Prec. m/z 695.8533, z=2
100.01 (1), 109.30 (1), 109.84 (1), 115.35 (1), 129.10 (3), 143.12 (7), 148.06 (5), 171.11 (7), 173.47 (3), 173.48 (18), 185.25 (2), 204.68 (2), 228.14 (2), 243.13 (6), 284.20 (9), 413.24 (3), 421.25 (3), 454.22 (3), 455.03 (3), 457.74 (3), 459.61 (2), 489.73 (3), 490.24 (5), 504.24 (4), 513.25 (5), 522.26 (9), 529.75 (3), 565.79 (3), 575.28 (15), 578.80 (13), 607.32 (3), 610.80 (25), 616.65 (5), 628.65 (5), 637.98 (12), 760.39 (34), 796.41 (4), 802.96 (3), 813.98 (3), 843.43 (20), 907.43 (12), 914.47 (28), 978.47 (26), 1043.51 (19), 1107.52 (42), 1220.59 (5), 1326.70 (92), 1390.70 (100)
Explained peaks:
504.24 → y4
575.28 → y5
760.39 → y7
907.43 → y8
454.22 → y8(2+)
978.47 → y9
489.73 → y9(2+)
1107.52 → y10
1220.59 → y11
610.80 → y11(2+)
171.11 → b2
284.20 → b3
413.24 → b4
843.43 → y8-CH4SO
914.47 → y9-CH4SO
457.74 → y9-CH4SO(2+)
1043.51 → y10-CH4SO
578.80 → y11-CH4SO(2+)
143.12 → a2
1390.70 → precursor
First choice: AVIEAM(ox)GKAEAER (confident, 99%)
PTMs: oxidation on M6; Monoisotopic mass: 1389.6922 Da; Error: -0.1 ppm; Matched intensity: 65%; Bonds covered: 7 of 12; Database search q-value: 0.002; Protein: Flotillin-2 (FLOT2, Q14254); Residues: 328-340; Protein's organism: Homo sapiens; Measured neutral mass: 1389.692 Da; Order not shown by the fragments: A1-V2, G7-K8, E10-R13

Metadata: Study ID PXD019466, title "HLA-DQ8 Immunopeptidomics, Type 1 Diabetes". The sample was prepared from Homo sapiens. Peptides presented by HLA-DQ8 were immunopurified from one EBV-transformed B lymphoblastoid cell line to identify linear, spliced and modified peptides. The design is a single sample split into HPLC fractions, with no comparison between conditions. Keep in mind that nobody digested this sample with a protease before measuring it. Analysis was carried out on Orbitrap Fusion.